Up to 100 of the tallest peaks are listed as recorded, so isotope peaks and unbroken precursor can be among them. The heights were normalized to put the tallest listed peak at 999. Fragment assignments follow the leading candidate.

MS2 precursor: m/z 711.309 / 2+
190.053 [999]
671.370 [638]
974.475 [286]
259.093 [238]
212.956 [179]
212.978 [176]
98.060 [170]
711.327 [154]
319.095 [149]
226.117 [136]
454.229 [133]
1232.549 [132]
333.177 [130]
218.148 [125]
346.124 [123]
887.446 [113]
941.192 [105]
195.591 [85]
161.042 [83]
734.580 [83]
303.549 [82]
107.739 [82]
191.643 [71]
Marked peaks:
b1 190.053
y6 671.370
y9 974.475
EE internal 259.093
b2 319.095
PQ internal 226.117
PQLD internal 454.229
y11 1232.549
y3 333.177
y2 218.148
EES internal 346.124
y8 887.446
Rank 1: (ac)-M(ox)EESSEPQLDAK (99%)
Modifications: acetylation on the N-terminus and oxidation on M1 | Explained intensity: 72% | Bonds covered: 7 of 11 | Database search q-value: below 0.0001 | Observed mass: 1420.603 Da

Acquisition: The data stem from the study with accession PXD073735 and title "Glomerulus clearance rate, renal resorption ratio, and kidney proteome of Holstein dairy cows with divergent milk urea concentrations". This one is from Bos taurus. Enzymatic digestion was performed using trypsin. Mass spectrometer used: Q Exactive HF.